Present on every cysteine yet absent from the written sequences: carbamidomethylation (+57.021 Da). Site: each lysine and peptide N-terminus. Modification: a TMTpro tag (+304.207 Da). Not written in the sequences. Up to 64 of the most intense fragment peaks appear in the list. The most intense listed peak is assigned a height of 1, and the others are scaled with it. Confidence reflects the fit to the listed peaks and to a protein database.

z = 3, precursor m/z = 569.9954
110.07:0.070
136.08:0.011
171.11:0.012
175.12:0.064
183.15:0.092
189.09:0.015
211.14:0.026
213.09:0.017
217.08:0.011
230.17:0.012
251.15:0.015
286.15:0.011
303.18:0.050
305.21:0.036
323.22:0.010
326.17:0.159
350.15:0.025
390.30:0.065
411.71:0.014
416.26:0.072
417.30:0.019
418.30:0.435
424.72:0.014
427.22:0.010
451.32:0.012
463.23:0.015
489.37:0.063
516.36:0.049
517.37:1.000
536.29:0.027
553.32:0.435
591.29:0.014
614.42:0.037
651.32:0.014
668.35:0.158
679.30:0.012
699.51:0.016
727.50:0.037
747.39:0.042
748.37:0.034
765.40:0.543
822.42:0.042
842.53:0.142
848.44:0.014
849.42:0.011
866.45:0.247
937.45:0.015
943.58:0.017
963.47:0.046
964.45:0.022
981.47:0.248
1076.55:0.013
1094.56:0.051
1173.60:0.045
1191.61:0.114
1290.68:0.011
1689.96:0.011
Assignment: LVPIDTPDHLQR
Reliability: 0.99
Formula: C70[13C]7H127N19[15N]2O22
Calculated mass: 1706.9640 Da
Matched intensity: 95%
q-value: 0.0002
Protein: E3 ubiquitin-protein ligase HECTD3 (Hectd3, F1LVZ9)
Location: 152-163
Species: Rattus norvegicus
Labelled peaks:
mz,ion
110.07,imm H
175.12,y1
183.15,int PI-CO
189.09,int DT-CO
211.14,int PI
213.09,int PD
217.08,int DT
251.15,int HL
286.15,y2-NH3
303.18,y2
305.21,cleaved tag
326.17,int PID
350.15,int PDH
390.30,a1
416.26,y3
418.30,b1
424.72,y7-H2O 2+
427.22,int PIDT
463.23,int PDHL
489.37,a2
517.37,b2
536.29,y4-NH3
553.32,y4
591.29,int PDHLQ
614.42,b3
651.32,y5-NH3
668.35,y5
699.51,a4
727.50,b4
747.39,y6-H2O
748.37,y6-NH3
765.40,y6
842.53,b5
848.44,y7-H2O
849.42,y7-NH3
866.45,y7
943.58,b6
963.47,y8-H2O
964.45,y8-NH3
981.47,y8
1076.55,y9-H2O
1094.56,y9
1173.60,y10-H2O
1191.61,y10
1290.68,y11

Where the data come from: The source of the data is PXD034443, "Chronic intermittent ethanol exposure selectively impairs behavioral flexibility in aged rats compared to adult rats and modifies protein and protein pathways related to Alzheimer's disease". Taxon: Rattus norvegicus. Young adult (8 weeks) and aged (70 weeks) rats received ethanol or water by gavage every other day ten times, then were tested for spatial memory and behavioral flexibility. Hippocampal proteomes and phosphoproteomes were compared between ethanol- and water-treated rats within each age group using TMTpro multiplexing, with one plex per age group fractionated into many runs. Sample conditions: material: hippocampus; time: young adult (8 weeks old at start); tmt mix: ethanol gavage and water gavage rats; fraction: 3. The sample was digested using trypsin. The peptides were measured on Q Exactive HF.